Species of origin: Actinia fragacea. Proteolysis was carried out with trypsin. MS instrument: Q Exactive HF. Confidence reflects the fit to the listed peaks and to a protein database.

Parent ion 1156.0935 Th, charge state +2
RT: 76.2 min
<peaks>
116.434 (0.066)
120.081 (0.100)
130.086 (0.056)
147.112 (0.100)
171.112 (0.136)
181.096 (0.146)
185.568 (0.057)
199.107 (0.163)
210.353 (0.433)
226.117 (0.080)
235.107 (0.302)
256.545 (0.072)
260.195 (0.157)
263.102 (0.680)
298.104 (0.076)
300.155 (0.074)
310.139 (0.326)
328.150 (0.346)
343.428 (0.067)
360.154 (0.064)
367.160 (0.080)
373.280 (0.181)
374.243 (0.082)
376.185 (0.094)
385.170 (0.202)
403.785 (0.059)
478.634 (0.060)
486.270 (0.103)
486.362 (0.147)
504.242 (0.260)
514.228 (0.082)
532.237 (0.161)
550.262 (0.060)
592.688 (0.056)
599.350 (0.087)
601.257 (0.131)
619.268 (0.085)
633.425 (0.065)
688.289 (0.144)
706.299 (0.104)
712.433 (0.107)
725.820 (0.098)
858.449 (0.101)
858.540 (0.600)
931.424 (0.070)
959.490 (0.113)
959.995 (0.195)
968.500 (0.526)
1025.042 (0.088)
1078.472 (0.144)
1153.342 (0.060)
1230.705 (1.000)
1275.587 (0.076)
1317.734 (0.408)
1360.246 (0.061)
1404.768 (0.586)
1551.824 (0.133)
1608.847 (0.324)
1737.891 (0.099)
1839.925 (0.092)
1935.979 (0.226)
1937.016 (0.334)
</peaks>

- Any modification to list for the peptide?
  No, none.

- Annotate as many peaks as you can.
  y1+ +K	147.112
y2+ +L	260.195
y3+ +L	373.280
y4+ +L	486.362
y5+ +F	633.425
y7+ +PQ	858.540
y11+	1230.705
y12+ +S	1317.734
y13+ +S	1404.768
y14+ +F	1551.824
y15+ +G	1608.847
y16+ +E	1737.891
y18+ +PT	1935.979
y18++	968.500
y19++ +I	1025.042
b2+ +DF	263.102
b3+ +I	376.185
y1-NH3+	130.086
y18-H2O++	959.490
y18-NH3++	959.995
a2+	235.107
internal PT-CO	171.112
internal PT-H2O	181.096
internal PT	199.107
internal PQ	226.117
internal PTE-H2O	310.139
internal PTE	328.150
internal FLL	374.243
internal PTEG	385.170
internal PQFL	486.270
internal PTEGF	532.237
internal PQFLL	599.350
internal PTEGFS	619.268
internal PQFLLL	712.433
immonium F	120.081

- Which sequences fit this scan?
  1) DFIPTEGFSSPSSTPQFLLLK (99%)

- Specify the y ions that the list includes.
  y1, y2, y3, y4, y5, y7, y11, y12, y13, y14, y15, y16, y18 and y19.

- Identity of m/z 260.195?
  Identity of m/z 260.195: y2+ - the last 2 residues (LK), charge 1+.

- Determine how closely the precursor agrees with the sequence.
  m/z calculated: 1156.0965. Resulting error: -2.6 ppm.